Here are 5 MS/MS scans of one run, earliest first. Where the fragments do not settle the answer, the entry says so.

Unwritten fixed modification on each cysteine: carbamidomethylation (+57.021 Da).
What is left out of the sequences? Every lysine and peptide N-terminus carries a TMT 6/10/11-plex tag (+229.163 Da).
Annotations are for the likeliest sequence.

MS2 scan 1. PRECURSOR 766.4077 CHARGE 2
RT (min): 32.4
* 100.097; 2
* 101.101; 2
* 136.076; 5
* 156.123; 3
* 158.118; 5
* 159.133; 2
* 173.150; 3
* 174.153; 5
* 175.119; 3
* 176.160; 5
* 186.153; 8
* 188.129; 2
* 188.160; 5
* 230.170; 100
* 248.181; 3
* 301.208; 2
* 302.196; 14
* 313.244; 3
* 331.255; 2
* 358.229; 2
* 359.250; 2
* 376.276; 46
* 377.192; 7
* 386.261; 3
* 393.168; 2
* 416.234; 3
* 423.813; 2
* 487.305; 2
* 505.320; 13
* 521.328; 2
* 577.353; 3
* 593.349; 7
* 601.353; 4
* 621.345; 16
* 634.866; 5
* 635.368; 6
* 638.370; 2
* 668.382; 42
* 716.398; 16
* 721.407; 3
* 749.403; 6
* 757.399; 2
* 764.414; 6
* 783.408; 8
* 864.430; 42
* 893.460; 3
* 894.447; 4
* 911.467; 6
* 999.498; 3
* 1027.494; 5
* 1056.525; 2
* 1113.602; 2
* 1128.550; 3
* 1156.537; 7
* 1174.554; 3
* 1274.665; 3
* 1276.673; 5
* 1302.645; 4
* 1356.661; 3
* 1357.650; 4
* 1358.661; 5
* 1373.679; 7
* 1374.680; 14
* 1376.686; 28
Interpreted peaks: 376.276 (y1 +K) | 505.320 (y2 +E) | 668.382 (y3 +Y) | 783.408 (y4 +D) | 358.229 (b1 +Q) | 749.403 (b4 +EVY) | 864.430 (b5 +D) | 1027.494 (b6 +Y) | 1156.537 (b7 +E) | 359.250 (y1-NH3) | 487.305 (y2-H2O) | 721.407 (a4) | 999.498 (a6) | 757.399 (prec-H2O 2+) | 136.076 (immonium Y) | 230.170 (cleaved tag)
Candidates:
1. QEVYDYEK [25%]
Neutral mass: 1530.801 Da

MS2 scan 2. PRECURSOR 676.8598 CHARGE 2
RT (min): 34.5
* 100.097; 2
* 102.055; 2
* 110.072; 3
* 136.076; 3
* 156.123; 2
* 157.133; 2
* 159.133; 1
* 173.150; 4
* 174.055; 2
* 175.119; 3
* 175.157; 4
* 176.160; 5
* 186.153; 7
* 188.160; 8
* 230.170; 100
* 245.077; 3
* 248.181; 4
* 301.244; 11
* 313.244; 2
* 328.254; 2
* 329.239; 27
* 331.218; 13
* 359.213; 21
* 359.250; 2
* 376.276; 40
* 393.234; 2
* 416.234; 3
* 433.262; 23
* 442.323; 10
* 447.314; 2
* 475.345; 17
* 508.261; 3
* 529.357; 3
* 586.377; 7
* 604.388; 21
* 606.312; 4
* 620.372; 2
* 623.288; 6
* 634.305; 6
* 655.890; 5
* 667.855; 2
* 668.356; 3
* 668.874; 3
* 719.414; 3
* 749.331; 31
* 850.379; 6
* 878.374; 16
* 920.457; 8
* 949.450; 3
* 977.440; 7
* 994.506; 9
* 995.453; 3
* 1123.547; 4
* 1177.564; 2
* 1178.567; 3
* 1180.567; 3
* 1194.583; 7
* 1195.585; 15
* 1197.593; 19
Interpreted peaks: 376.276 (y1 +K) | 475.345 (y2 +V) | 604.388 (y3 +E) | 994.506 (y6 +EM[+15.9949]N) | 359.213 (b1 +E) | 749.331 (b4 +EM[+15.9949]N) | 878.374 (b5 +E) | 977.440 (b6 +V) | 359.250 (y1-NH3) | 586.377 (y3-H2O) | 331.218 (a1) | 850.379 (a5) | 949.450 (a6) | 667.855 (prec-H2O 2+) | 102.055 (immonium E) | 230.170 (cleaved tag)
Candidates:
1. EEM[+15.9949]NEVK [40%]
Neutral mass: 1351.705 Da

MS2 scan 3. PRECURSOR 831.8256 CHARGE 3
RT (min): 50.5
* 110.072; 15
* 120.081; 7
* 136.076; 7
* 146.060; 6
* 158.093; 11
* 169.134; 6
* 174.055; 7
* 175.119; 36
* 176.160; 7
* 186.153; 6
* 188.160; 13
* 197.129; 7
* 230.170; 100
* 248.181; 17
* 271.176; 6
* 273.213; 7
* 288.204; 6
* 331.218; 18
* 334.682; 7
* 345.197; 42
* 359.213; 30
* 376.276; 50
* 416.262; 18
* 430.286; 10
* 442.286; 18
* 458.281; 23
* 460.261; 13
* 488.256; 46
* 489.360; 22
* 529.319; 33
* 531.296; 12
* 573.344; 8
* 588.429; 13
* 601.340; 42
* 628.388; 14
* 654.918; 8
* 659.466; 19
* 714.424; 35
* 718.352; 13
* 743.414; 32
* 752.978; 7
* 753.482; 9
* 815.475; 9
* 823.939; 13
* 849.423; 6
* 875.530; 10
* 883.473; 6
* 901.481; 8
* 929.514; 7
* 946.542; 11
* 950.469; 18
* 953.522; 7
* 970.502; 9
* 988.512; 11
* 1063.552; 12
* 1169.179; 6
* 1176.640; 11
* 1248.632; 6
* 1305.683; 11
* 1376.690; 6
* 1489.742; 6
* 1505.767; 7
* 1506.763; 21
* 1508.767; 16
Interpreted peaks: nothing assigned
Candidates: unidentified
Neutral mass: 2492.455 Da

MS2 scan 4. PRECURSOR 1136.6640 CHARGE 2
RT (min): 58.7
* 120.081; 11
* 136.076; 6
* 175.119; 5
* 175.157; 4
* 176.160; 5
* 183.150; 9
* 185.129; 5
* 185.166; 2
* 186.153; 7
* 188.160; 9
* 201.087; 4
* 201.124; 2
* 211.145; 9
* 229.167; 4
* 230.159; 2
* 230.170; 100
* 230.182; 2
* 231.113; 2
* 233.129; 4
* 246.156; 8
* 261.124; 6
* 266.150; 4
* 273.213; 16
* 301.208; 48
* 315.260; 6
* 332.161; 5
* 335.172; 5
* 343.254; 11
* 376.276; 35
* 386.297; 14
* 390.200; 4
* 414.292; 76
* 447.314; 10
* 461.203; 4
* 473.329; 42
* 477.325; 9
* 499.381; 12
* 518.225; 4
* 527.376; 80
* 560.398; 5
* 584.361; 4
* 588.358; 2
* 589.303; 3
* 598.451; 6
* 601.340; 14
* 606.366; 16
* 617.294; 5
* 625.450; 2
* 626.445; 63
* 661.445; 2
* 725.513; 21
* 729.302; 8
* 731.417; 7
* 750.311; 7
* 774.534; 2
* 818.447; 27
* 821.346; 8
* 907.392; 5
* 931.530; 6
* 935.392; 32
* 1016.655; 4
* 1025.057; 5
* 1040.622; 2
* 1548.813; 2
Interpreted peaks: 376.276 (y1 +K) | 477.325 (y2 +T) | 606.366 (y3 +E) | 818.447 (y5 +PD) | 931.530 (y6 +I) | 301.208 (b1 +A) | 414.292 (b2 +L) | 527.376 (b3 +I) | 626.445 (b4 +V) | 725.513 (b5 +V) | 588.358 (y3-H2O) | 273.213 (a1) | 386.297 (a2) | 499.381 (a3) | 598.451 (a4) | 183.150 (IP-CO internal) | 201.087 (AE internal) | 211.145 (IP internal) | 233.129 (PY-CO internal) | 261.124 (PY internal) | 332.161 (PYA internal) | 461.203 (PYAE internal) | 518.225 (PYAEG internal) | 617.294 (PYAEGV internal) | 136.076 (immonium Y) | 230.170 (cleaved tag)
Candidates:
1. ALIVVPYAEGVIPDETK [95%]
Formula: C100[13C]8H176N20[15N]2O30
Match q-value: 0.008
Neutral mass: 2271.313 Da
Residues whose order the peaks leave open: P6-V11, P13-D14

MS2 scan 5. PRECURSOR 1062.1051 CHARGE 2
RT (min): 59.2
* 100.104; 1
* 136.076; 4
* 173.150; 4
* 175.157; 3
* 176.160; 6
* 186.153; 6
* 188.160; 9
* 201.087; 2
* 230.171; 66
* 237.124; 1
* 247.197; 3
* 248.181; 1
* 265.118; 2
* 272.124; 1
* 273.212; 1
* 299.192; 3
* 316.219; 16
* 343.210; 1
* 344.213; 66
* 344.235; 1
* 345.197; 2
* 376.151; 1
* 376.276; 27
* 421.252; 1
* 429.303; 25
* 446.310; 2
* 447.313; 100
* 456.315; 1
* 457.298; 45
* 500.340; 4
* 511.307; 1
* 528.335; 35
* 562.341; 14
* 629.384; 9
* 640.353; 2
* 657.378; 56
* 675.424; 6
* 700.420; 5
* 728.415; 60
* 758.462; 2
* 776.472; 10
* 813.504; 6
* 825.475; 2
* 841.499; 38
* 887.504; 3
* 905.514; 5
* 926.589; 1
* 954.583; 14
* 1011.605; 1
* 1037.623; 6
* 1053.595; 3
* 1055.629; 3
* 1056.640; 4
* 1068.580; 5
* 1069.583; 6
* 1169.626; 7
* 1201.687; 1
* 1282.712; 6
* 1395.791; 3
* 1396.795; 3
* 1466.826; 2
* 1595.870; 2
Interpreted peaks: 376.276 (y1 +K) | 447.313 (y2 +A) | 562.341 (y3 +D) | 675.424 (y4 +L) | 776.472 (y5 +T) | 905.514 (y6 +E) | 1068.580 (y7 +Y) | 1169.626 (y8 +T) | 1282.712 (y9 +L) | 1395.791 (y10 +L) | 1466.826 (y11 +A) | 1595.870 (y12 +E) | 344.213 (b1 +N) | 457.298 (b2 +L) | 528.335 (b3 +A) | 657.378 (b4 +E) | 728.415 (b5 +A) | 841.499 (b6 +L) | 954.583 (b7 +L) | 1055.629 (b8 +T) | 758.462 (y5-H2O) | 887.504 (y6-H2O) | 511.307 (b3-NH3) | 640.353 (b4-NH3) | 1037.623 (b8-H2O) | 316.219 (a1) | 429.303 (a2) | 500.340 (a3) | 629.384 (a4) | 700.420 (a5) | 813.504 (a6) | 926.589 (a7) | 1053.595 (prec-NH3 2+) | 201.087 (AE internal) | 237.124 (TY-CO internal) | 265.118 (TY internal) | 272.124 (AEA internal) | 136.076 (immonium Y) | 230.171 (cleaved tag) | 1056.640 (b8 isotope) | 1069.583 (y7 isotope) | 1396.795 (y10 isotope)
Candidates:
1. NLAEALLTYETLDAK [99%]
Formula: C90[13C]8H161N19[15N]2O30
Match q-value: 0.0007
Neutral mass: 2122.196 Da
Residues whose order the peaks leave open: none

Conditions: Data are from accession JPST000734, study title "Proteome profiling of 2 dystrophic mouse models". Source species: Mus musculus. Sample conditions: strain: C57BL/6 background; material: tibialis anterior muscle; health: mixed: healthy and Duchenne muscular dystrophy models; time: 16 weeks of age; multiplexed genotypes: wild type, mdx, mdx52 (3 mice each); fraction: IEF fraction 29. Digestion was done with trypsin. Data were collected with HCD fragmentation on Q Exactive.